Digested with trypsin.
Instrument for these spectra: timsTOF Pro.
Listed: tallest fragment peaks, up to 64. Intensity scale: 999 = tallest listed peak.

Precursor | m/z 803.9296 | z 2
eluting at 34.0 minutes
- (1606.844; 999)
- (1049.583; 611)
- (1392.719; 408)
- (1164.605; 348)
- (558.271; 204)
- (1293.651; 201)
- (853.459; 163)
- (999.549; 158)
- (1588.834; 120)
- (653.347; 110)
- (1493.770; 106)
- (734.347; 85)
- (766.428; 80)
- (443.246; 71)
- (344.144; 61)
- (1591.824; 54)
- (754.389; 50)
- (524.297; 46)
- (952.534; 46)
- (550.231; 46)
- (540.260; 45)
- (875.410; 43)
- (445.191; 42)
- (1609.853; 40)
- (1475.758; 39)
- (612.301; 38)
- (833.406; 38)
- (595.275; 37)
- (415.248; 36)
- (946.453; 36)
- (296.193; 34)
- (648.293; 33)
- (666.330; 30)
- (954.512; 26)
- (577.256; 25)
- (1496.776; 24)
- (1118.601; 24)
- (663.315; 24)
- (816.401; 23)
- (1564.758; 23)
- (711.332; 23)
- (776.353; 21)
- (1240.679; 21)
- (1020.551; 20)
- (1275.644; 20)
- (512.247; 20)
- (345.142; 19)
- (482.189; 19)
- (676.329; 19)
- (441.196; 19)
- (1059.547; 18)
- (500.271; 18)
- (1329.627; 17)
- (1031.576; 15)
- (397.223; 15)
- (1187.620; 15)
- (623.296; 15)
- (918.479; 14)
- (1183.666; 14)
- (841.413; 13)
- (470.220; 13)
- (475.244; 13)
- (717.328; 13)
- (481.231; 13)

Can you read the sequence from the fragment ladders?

The precursor ion (m/z 803.9296, charge 2+) has a neutral mass of 1605.845 Da.

Starting from water plus a proton (19.018), the y series reads from the C-terminus:
y ion 524.297: +505.279 = residues left unassigned
y ion 653.347: +129.050 = E
y ion 766.428: +113.081 = L/I
y ion 853.459: +87.031 = S
y ion 952.534: +99.075 = V
y ion 1049.583: +97.049 = P
y ion 1164.605: +115.022 = D
y ion 1293.651: +129.046 = E
y ion 1392.719: +99.068 = V
y ion 1493.770: +101.051 = T
Whole peptide (MH+) minus the last y ion: 113.08 = L/I

b series, read from the N-terminus, beginning at a proton (1.007):
b ion 443.246: +442.239 = residues left unassigned
b ion 558.271: +115.025 = D
b ion 754.389: +196.118 = a gap, perhaps P + V
b ion 841.413: +87.024 = S
b ion 954.512: +113.099 = L/I

Partial sequence: LTVEDPVSLE[505.279]. Leu and Ile weigh the same, so both are written L.

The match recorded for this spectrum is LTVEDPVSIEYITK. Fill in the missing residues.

YITK weighs 505.290, for the gap of 505.279.
Peptide mass: 1605.850 Da (calculated).

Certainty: firm
Explained peaks: 524.30 [y4], 653.35 [y5], 766.43 [y6], 853.46 [y7], 952.53 [y8], 1049.58 [y9], 1164.61 [y10], 1293.65 [y11], 1392.72 [y12], 1493.77 [y13], 443.25 [b4], 558.27 [b5], 754.39 [b7], 841.41 [b8], 954.51 [b9], 1031.58 [y9-H2O], 1275.64 [y11-H2O], 1475.76 [y13-H2O], 296.19 [b3-H2O], 540.26 [b5-H2O], 1606.84 [precursor], 344.14 [internal VED], 441.20 [internal VEDP], 445.19 [internal TVED]
Looks chimeric with: VDAQYAQVALSNC[Carbamidomethyl]GL (2+), giving 577.26 [b5], 648.29 [b6], 734.35 [y7], 776.35 [b7], 946.45 [b9], 1059.55 [b10]